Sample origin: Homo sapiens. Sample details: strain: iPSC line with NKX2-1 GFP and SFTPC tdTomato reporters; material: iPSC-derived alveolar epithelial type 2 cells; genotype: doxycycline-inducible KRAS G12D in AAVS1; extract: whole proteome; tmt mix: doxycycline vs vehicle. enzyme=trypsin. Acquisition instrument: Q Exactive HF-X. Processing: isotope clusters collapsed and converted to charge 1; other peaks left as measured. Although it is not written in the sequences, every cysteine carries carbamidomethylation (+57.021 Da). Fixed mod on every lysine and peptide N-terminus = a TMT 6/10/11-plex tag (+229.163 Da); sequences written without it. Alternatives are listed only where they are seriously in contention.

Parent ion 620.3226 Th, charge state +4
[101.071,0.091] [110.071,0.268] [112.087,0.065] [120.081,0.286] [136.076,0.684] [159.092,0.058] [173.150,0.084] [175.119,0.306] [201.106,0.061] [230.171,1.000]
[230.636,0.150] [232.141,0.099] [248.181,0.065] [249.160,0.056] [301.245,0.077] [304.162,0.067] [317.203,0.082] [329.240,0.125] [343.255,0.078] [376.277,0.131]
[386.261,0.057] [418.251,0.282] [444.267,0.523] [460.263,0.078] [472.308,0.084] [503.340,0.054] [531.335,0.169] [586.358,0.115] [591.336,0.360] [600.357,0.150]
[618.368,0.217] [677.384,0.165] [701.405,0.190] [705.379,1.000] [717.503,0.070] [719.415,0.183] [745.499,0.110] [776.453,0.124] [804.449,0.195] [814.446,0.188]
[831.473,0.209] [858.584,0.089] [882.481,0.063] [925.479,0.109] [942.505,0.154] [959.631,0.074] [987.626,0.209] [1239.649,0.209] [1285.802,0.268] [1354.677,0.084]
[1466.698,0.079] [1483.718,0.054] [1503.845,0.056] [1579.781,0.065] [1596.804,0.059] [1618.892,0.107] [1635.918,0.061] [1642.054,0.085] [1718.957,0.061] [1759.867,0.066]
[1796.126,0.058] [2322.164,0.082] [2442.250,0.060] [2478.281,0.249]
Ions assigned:
mz,ion
175.119,y1
304.162,y2
460.263,y3
230.636,y3^2+
1354.677,y8
1483.718,y9
1596.804,y10
1759.867,y11
317.203,b1
418.251,b2
531.335,b3
618.368,b4
719.415,b5
882.481,b6
1466.698,y9-NH3
1579.781,y10-NH3
600.357,b4-H2O
701.405,b5-H2O
503.340,a3
1239.649,precursor^2+
2478.281,precursor
112.087,R-NH3 immonium
120.081,F immonium
136.076,Y immonium
230.171,whole tag
Top candidate: STLSTYLEDCKFDRER - confident
Mass error: -0.5 ppm | Intensity explained: 45% | Backbone bonds with an ion: 11 of 15 | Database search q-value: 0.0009 | Taxon: Homo sapiens | Precursor neutral mass: 2477.261 Da